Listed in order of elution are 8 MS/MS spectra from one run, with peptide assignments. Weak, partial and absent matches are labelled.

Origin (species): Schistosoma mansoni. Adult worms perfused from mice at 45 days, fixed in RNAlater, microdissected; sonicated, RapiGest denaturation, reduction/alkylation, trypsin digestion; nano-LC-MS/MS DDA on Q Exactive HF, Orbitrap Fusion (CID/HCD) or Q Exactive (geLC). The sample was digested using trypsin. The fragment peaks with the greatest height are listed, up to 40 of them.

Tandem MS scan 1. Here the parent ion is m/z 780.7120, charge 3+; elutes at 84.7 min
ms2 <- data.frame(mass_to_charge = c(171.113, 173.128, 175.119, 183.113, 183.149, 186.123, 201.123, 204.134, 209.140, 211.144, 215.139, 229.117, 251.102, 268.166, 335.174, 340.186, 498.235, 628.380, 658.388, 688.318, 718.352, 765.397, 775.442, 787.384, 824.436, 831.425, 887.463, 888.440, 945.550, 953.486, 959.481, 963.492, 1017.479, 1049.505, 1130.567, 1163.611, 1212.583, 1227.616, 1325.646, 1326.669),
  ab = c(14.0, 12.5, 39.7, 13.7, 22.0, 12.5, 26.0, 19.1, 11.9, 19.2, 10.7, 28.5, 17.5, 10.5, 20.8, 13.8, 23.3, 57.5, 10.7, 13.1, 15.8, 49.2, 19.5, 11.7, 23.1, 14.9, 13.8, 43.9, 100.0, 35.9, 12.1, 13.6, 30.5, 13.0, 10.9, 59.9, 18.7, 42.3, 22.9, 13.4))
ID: IDYSYTERPHNPTPGIYMGK picked at isotope +1 - high, 85%; else anything else - very low, 15%
Modified residues: none; Monoisotopic mass: 2338.1052 Da; Bonds covered: 6 of 19; Source protein: Transformer-2-related (G4VMJ2); Taxon: Schistosoma mansoni; Measured neutral mass: 2339.114 Da (M+1 peak)
Annotation:
* 765.397 = y7
* 229.117 = b2
* 201.123 = a2
* 498.235 = y4
* 335.174 = y3
* 204.134 = y2
* 963.492 = y9
* 186.123 = y2-H2O

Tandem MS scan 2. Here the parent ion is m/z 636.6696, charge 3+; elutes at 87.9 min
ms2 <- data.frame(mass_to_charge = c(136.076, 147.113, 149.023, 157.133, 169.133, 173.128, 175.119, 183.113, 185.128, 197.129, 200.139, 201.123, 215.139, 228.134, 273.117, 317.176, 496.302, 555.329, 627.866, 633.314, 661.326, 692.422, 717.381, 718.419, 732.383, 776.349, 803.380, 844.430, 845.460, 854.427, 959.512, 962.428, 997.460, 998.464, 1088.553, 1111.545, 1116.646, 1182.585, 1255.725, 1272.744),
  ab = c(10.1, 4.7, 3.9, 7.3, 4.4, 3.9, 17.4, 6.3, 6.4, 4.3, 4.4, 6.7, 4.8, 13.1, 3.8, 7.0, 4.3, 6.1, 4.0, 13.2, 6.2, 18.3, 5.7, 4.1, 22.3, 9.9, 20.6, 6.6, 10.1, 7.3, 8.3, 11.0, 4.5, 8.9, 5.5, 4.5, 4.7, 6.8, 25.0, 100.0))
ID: LNISGGAIALGHPVGC(+57.02)SGAR picked at isotope +1 - low, 60%; else anything else - low, 40%
Measured neutral mass: 1906.987 Da (M+1 peak)
Annotation:
* 803.380 = y8
* 175.119 = y1
* 228.134 = b2
* 998.464 = y10 13C
* 997.460 = y10
* 200.139 = a2

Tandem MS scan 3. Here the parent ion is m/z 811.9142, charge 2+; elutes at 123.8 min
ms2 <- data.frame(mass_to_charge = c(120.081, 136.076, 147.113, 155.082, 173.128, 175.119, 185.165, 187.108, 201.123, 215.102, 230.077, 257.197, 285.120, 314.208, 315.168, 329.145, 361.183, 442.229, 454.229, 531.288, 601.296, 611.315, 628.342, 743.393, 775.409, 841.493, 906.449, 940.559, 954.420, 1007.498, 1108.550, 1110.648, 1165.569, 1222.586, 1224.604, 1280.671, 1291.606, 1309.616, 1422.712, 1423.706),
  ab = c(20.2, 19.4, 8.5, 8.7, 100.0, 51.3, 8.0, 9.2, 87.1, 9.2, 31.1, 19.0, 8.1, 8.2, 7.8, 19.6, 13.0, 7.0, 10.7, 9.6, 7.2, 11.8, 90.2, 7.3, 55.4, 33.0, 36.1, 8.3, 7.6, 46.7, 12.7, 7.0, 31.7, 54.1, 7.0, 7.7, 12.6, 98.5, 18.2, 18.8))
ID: TVLSGGTTMFPGIADR - very high, 99%
Modified residues: none; Monoisotopic mass: 1621.8134 Da; Bonds covered: 12 of 15; Source protein: Actin-2 (P53471); Taxon: Schistosoma mansoni; Measured neutral mass: 1621.814 Da
Annotation:
* 173.128 = a2
* 1309.616 = y13
* 628.342 = y6
* 201.123 = b2
* 775.409 = y7
* 1222.586 = y12
* 175.119 = y1
* 1007.498 = y9
* 906.449 = y8
* 1165.569 = y11
* 120.081 = immonium F
* 1423.706 = y14 13C
* 1422.712 = y14
* 361.183 = y3
* 1108.550 = y10
* 1291.606 = y13-H2O
* 611.315 = y6-NH3
* 454.229 = int PGIAD
* 531.288 = y5
* 155.082 = int PG
* 314.208 = b3
* 315.168 = int LSGG

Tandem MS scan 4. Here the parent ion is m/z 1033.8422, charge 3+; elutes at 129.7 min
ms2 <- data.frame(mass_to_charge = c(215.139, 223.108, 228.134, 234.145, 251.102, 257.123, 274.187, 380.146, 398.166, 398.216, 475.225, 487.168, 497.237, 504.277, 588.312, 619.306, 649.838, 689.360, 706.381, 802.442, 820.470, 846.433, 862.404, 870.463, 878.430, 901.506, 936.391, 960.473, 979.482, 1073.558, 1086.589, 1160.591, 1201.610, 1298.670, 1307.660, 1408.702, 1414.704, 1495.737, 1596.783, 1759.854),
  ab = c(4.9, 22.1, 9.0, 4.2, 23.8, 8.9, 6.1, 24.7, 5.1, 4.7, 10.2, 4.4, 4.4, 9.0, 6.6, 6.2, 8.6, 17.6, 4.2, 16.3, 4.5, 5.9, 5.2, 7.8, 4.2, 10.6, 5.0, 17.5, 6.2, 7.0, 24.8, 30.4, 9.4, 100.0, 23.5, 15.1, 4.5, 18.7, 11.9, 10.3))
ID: EM(+15.99)ATAASSSSLEKSYELPDGQVITIGNER - high, 90%
Modified residues: oxidation on M2; Monoisotopic mass: 3098.4714 Da; Bonds covered: 9 of 28; Source protein: Actin-2 (P53471); Taxon: Schistosoma mansoni; Measured neutral mass: 3098.505 Da
Annotation:
* 1298.670 = y12
* 1086.589 = y10
* 380.146 = int SYE
* 689.360 = y6
* 802.442 = y7
* 901.506 = y8
* 475.225 = y4
* 1201.610 = y11
* 649.838 = y12²⁺
* 588.312 = y5
* 398.166 = int PDGQ
* 497.237 = int PDGQV
* 706.381 = y13²⁺

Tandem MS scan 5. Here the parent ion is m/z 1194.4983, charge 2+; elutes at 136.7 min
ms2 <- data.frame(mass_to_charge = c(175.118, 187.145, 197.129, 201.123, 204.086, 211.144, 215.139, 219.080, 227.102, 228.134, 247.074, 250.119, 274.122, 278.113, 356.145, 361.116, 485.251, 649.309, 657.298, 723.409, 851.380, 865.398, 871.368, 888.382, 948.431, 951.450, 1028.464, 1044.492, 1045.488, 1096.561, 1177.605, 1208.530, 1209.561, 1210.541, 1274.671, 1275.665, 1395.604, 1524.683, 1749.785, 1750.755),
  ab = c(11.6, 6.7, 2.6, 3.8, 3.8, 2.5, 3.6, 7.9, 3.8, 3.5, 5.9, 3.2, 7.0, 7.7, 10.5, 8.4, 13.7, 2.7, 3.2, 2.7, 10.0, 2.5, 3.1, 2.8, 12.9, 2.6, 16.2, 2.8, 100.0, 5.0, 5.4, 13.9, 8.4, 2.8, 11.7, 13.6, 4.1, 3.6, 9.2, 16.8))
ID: DMNYNPEEWYPPGHGDFYR picked at isotope +1 - very high, 98%
Modified residues: none; Monoisotopic mass: 2385.9749 Da; Bonds covered: 10 of 18; Source protein: UTP--glucose-1-phosphate uridylyltransferase (A0A3Q0KM39); Taxon: Schistosoma mansoni; Measured neutral mass: 2386.982 Da (M+1 peak)
Annotation:
* 1045.488 = y9
* 1028.464 = y9-NH3
* 1208.530 = y10
* 485.251 = y3
* 948.431 = y8
* 175.118 = y1
* 356.145 = int PEE
* 851.380 = y7
* 1749.785 = y14
* 361.116 = b3
* 219.080 = a2
* 278.113 = int NY
* 247.074 = b2
* 227.102 = int PE
* 250.119 = int NY-CO
* 657.298 = y5

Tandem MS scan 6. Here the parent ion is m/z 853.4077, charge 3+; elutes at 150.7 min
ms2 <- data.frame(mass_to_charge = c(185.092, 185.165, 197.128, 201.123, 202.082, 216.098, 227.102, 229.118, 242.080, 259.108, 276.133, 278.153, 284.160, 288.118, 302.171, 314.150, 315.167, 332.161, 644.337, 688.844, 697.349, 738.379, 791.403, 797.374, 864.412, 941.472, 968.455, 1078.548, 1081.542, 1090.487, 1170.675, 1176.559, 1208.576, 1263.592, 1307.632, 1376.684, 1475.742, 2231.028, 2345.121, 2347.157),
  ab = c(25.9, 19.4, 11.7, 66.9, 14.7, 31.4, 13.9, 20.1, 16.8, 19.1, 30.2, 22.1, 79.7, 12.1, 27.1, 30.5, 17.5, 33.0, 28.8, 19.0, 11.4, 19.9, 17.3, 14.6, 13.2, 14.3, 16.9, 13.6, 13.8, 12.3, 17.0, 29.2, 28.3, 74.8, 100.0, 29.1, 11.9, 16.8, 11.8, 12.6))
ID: FQPSFLGMESAGVHETTFNSIMK - low, 60%; else anything else - low, 40%
Measured neutral mass: 2557.201 Da
Annotation:
* 276.133 = b2
* 278.153 = y2
* 259.108 = b2-NH3
* 941.472 = y8

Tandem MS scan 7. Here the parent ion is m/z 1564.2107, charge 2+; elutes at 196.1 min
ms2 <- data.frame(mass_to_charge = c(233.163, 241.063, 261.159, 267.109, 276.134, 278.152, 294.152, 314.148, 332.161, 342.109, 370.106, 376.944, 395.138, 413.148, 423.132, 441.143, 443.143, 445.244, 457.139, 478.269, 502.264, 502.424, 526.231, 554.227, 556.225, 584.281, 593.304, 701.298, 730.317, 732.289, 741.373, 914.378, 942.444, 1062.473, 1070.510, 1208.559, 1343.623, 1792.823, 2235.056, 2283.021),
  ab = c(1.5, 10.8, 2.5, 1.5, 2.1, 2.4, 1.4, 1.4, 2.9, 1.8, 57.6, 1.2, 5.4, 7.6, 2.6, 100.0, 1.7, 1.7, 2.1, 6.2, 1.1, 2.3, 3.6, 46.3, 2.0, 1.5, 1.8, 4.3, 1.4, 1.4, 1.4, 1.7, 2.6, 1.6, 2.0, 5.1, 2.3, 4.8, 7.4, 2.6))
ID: C(+39.99)PEALFQPSFLGM(+15.99)ESAGVHETTFNSIMK - very low, 30%; else C(+39.99)PEALFQP(+15.99)SFLGMESAGVHETTFNSIMK - very low, 5%; else anything else - moderate, 65%
The peaks do not settle the modification site.
Measured neutral mass: 3126.407 Da
Annotation for the leading candidate:
* 441.143 = b4
* 370.106 = b3
* 554.227 = b5
* 241.063 = b2
* 413.148 = a4
* 2235.056 = y21-CH4SO
* 478.269 = y4
* 701.298 = b6
* 526.231 = a5
* 332.161 = int PSF
* 423.132 = b4-H2O
* 261.159 = int LF
* 278.152 = y2
* 276.134 = int FQ
* 1070.510 = y9
* 342.109 = a3
* 445.244 = int PSFL
* 267.109 = int HE
* 233.163 = int LF-CO
* 314.148 = int PSF-H2O
* 502.264 = int PSFLG

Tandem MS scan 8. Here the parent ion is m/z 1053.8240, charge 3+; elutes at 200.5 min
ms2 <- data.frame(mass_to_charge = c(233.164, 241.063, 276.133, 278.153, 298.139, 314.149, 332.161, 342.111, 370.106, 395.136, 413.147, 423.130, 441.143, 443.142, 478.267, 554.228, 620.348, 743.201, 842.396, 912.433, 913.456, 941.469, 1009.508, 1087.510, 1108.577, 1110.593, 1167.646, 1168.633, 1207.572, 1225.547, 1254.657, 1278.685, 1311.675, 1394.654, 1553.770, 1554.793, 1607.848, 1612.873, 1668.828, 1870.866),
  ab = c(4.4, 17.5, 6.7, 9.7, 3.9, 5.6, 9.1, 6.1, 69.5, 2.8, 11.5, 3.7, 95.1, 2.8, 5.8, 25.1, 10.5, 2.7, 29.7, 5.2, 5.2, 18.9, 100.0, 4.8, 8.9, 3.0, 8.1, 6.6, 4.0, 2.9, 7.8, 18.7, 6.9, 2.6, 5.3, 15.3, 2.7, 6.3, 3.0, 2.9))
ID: C(+57.02)PEALFQPSFLGMEASGIHETTYN(+0.98)SIMK - low, 50%; else anything else - low, 50%
Measured neutral mass: 3158.450 Da
Annotation:
* 278.153 = y2
* 478.267 = y4
* 1087.510 = y9
* 1394.654 = y12